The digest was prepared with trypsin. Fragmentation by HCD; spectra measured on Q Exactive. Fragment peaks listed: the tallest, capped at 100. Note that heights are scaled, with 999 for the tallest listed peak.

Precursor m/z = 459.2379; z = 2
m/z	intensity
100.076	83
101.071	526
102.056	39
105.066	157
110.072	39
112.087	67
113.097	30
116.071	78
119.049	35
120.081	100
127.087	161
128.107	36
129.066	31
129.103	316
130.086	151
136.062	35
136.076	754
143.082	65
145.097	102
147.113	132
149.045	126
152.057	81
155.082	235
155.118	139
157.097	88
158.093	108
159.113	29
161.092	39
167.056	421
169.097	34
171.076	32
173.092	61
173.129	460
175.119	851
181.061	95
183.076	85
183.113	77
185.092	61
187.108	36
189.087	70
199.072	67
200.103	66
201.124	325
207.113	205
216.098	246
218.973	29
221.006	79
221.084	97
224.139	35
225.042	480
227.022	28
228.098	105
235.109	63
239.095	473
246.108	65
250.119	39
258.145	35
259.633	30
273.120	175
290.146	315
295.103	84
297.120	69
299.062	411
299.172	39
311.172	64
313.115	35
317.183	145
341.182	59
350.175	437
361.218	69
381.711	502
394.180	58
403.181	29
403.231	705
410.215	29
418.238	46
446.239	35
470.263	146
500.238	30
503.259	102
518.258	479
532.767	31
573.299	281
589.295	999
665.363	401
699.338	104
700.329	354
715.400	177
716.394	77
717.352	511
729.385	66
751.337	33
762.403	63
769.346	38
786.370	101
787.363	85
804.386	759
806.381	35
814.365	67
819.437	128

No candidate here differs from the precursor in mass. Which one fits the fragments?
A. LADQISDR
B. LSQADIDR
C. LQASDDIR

LSQADIDR, choice B.

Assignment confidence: 0.99
Assignments:
- 175.119: y1
- 290.146: y2
- 403.231: y3
- 518.258: y4
- 259.633: y4^2+
- 589.295: y5
- 717.352: y6
- 804.386: y7
- 201.124: b2
- 158.093: y1-NH3
- 273.120: y2-NH3
- 699.338: y6-H2O
- 700.329: y6-NH3
- 350.175: y6-H2O^2+
- 786.370: y7-H2O
- 787.363: y7-NH3
- 394.180: y7-NH3^2+
- 183.113: b2-H2O
- 311.172: b3-H2O
- 173.129: a2
- 200.103: int. QA
- 216.098: int. SQ
- 101.071: Q immonium
- 112.087: R-NH3 immonium